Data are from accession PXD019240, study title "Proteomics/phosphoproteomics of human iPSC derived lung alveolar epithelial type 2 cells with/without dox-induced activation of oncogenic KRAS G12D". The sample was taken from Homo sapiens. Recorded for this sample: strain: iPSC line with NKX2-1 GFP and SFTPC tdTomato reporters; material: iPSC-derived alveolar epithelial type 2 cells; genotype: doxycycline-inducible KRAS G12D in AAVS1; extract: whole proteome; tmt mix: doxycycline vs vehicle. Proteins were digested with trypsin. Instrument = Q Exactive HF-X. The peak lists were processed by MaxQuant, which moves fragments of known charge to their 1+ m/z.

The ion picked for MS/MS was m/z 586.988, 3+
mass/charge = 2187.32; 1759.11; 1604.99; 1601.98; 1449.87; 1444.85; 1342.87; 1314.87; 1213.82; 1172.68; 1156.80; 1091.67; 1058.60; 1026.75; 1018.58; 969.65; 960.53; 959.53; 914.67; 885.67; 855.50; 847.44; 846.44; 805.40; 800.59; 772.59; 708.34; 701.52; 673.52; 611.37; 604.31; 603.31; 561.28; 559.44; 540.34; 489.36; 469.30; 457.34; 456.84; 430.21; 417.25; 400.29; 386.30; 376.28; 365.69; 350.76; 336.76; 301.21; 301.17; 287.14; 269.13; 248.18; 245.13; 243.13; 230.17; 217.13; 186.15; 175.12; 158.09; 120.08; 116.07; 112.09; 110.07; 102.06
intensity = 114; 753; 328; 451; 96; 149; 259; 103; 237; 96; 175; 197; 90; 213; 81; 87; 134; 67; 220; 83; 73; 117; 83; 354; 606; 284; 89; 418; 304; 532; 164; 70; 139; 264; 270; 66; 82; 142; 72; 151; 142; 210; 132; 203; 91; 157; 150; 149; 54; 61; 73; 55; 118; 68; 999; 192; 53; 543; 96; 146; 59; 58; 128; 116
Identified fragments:
y1 +R: 175.12
y6: 561.28
y7 +F: 708.34
y8 +P: 805.40
b1 +(tmt)-A: 301.21
b3 +PA: 469.30
b4 +A: 540.34
b5 +A: 611.37
b7 +PF: 855.50
y1-NH3: 158.09
Imm-R-NH3: 112.09
Imm-F: 120.08
tag ion: 230.17
Candidate: (tmt)-APAAAPFVPFSGGGQR
Confidence in the match: 99%
Monoisotopic mass: 1757.9416 Da | Backbone bonds with an ion: 9 of 15 | From protein: Tether containing UBX domain for GLUT4 (ASPSCR1, Q9BZE9) | Residues: 236-251 | Species: Homo sapiens | Order not fixed by the main ion series: P2-A3, P6-F7, S11-Q15